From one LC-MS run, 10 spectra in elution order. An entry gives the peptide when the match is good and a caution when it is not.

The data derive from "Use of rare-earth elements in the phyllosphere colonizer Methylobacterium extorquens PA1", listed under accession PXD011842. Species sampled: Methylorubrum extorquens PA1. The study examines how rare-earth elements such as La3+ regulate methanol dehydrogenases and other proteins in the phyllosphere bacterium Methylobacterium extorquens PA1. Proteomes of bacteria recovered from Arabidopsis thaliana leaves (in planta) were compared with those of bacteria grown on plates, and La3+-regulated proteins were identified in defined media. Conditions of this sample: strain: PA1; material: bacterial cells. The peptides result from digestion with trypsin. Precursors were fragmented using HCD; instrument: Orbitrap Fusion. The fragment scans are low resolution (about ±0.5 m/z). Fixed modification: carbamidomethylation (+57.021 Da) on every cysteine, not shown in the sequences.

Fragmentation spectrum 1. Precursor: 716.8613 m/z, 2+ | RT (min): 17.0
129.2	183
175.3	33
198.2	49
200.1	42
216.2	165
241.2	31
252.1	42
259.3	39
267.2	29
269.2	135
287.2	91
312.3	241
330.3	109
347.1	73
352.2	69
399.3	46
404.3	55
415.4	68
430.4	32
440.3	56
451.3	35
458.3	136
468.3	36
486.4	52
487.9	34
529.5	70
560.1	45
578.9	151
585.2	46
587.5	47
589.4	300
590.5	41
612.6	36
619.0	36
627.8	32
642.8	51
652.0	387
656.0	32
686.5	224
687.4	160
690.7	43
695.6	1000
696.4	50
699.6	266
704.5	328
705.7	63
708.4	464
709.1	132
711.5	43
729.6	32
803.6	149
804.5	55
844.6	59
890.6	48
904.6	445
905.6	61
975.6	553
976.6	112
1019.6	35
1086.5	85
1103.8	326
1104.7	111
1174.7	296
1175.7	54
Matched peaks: none
Proposed peptides: none found
Precursor neutral mass: 1431.708 Da

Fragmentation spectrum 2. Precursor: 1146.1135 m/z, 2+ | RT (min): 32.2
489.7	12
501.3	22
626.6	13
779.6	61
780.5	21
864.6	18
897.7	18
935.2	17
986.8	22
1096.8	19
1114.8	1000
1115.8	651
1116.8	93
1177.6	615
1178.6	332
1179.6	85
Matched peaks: none
Proposed peptides: unidentified
Precursor neutral mass: 2290.212 Da

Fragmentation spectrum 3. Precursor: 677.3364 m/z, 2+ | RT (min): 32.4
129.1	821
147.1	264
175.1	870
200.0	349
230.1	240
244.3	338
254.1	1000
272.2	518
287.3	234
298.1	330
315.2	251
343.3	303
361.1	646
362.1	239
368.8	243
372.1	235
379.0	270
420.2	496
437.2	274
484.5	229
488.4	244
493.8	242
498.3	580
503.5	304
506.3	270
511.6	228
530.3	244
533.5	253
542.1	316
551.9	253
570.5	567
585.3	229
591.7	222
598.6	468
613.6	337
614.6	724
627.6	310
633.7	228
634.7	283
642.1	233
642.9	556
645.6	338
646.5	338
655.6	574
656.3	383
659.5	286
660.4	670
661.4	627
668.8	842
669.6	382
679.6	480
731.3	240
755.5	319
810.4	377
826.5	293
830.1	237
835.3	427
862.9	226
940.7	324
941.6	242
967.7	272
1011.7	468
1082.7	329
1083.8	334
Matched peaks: 175.1 is y1; 361.1 is y2; 498.3 is y3; 755.5 is y5; 826.5 is y6; 940.7 is y7; 1011.7 is y8; 506.3 is y8++; 1082.7 is y9; 542.1 is y9++; 598.6 is y10++; 642.1 is y11++; 272.2 is b3; 343.3 is b4; 254.1 is b3-H2O; 244.3 is a3; 315.2 is a4; 668.8 is p-H2O++; 941.6 is y7 M+1
Proposed peptides:
#1 ASLAANAEQHWR [secure]
Precursor neutral mass: 1352.658 Da

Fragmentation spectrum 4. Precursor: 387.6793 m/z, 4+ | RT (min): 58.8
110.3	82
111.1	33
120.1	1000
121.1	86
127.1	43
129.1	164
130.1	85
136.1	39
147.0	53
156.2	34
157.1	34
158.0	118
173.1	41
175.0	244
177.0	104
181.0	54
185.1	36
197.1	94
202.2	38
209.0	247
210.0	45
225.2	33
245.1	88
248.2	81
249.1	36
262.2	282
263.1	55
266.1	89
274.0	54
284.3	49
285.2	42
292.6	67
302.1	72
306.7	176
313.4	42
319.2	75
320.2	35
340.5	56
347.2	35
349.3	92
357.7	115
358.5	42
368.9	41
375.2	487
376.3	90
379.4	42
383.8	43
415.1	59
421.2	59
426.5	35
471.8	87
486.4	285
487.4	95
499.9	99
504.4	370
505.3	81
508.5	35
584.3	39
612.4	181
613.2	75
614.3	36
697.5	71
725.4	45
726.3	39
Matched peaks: none
Proposed peptides: unknown
Precursor neutral mass: 1546.688 Da

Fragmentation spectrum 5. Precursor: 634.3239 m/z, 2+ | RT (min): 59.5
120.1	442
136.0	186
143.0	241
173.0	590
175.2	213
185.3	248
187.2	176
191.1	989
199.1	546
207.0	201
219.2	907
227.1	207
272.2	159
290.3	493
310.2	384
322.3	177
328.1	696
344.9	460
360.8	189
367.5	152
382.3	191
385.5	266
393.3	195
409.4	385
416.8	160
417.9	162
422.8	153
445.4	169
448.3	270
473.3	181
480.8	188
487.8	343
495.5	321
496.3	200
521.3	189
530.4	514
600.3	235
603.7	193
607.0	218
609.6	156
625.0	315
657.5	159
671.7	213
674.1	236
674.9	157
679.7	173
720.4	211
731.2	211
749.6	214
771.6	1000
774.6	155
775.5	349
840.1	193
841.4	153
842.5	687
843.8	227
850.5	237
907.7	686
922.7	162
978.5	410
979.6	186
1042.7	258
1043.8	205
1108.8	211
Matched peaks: 175.2 is y1; 322.3 is y2; 521.3 is y4; 749.6 is y6; 850.5 is y7; 907.7 is y8; 978.5 is y9; 219.2 is b2; 290.3 is b3; 272.2 is b3-H2O; 191.1 is a2; 120.1 is imm. F; 979.6 is y9 M+1
Proposed peptides:
#1 AFAAGTDIAQFR [probable]
Precursor neutral mass: 1266.633 Da

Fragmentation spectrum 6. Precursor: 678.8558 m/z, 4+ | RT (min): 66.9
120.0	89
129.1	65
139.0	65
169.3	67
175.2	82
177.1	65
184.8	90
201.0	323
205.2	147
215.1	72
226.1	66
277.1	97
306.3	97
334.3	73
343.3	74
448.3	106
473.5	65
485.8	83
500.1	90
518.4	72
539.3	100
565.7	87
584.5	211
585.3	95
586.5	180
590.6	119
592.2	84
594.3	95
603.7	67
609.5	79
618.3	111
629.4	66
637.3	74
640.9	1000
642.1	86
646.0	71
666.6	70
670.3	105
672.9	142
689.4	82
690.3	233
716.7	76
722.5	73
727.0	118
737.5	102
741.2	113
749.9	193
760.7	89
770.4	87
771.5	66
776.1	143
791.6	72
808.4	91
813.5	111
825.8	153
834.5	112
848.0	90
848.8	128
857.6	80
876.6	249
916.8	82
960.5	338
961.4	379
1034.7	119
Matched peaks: none
Proposed peptides: not identified
Precursor neutral mass: 2711.394 Da

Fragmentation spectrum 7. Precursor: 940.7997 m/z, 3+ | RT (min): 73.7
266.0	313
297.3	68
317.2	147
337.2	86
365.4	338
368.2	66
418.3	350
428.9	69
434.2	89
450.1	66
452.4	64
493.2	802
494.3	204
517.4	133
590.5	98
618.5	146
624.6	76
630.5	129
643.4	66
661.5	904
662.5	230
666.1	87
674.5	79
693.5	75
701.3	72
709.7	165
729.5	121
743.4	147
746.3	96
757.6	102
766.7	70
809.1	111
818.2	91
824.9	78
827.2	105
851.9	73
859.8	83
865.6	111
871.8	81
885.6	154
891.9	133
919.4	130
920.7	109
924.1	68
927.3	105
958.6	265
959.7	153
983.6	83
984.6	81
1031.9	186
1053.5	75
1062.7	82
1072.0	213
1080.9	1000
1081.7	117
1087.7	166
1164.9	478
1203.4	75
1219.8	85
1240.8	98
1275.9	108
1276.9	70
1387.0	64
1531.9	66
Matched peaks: none
Proposed peptides: unassigned
Precursor neutral mass: 2819.377 Da

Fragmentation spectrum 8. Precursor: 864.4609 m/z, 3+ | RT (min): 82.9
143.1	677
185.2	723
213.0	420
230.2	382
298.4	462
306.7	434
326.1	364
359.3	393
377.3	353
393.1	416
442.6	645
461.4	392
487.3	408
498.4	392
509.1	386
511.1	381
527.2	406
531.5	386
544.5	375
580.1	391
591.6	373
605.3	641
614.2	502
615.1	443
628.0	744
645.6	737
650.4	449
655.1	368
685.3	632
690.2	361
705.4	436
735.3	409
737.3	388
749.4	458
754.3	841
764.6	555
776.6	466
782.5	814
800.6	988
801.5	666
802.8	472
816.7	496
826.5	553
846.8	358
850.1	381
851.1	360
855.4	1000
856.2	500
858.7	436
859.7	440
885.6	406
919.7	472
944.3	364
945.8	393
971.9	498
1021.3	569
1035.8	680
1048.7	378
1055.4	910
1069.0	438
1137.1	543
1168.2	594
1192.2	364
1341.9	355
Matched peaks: none
Proposed peptides: no reliable match
Precursor neutral mass: 2590.361 Da

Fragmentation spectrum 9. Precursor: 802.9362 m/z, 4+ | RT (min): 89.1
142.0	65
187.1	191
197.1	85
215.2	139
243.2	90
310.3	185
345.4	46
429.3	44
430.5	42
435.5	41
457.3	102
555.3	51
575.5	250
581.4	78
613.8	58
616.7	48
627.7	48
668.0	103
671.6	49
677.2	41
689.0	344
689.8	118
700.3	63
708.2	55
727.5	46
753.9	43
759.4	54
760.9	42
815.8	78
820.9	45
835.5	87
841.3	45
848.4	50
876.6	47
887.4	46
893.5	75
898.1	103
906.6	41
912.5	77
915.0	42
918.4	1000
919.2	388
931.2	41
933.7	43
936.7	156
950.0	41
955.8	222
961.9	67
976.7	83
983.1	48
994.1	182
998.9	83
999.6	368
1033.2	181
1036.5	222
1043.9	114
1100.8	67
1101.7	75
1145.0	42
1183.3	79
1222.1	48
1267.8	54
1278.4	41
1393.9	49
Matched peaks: 575.5 is y5; 759.4 is y7; 887.4 is y8; 835.5 is y16++; 936.7 is y18++; 994.1 is y19++; 1043.9 is y20++; 918.4 is y26+++; 998.9 is y28+++; 215.2 is b2; 457.3 is b4; 898.1 is b26+++; 197.1 is b2-H2O; 310.3 is b3-H2O; 187.1 is a2; 429.3 is a4
Proposed peptides:
#1 LTLEPTLNKLVDSDGAVRQEAAQALGETLR [probable]
Precursor neutral mass: 3207.716 Da

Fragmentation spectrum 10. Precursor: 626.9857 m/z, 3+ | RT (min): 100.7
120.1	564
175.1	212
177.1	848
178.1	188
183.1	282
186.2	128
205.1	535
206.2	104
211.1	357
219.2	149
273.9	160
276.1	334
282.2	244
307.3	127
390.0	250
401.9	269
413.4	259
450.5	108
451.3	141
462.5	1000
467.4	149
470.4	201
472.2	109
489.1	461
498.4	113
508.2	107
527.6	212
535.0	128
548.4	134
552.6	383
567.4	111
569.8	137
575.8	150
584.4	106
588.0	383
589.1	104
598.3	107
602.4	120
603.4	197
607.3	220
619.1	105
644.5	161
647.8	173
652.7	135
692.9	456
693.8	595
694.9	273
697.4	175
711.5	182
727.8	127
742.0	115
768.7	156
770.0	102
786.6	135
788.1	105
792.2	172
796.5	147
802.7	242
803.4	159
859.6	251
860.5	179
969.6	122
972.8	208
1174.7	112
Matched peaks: none
Proposed peptides: unidentified
Precursor neutral mass: 1877.935 Da